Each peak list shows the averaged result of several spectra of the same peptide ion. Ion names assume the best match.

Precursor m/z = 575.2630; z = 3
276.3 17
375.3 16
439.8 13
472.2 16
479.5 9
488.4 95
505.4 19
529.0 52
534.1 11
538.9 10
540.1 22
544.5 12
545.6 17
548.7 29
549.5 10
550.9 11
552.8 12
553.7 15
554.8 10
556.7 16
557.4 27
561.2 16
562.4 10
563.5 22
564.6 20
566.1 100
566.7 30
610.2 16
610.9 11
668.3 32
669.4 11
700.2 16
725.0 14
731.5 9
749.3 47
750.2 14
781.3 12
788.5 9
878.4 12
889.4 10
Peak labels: 276.3 is y(2), 505.4 is y(4), 668.3 is y(5), 781.3 is y(6), 878.4 is y(7), 439.8 is y(7)^2, 488.4 is y(8)^2, 749.3 is b(6), 375.3 is b(6)^2, 472.2 is b(8)^2, 529.0 is b(9)^2, 610.2 is b(10)^2, 725.0 is b(12)^2, 669.4 is y(5) isotope, 750.2 is b(6) isotope
Peptide: VM(ox)HSYDPPLYNDTR
Confidence: 99%
Theoretical neutral mass: 1722.7672 Da | Matched intensity: 45% | From protein: Post-transcriptional regulator mkt1 (mkt1, Q9UTN2) | Organism: Schizosaccharomyces pombe

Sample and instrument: The sample was obtained from Schizosaccharomyces pombe. The fragmentation method was CID. Fragment m/z values are accurate only to about 0.5.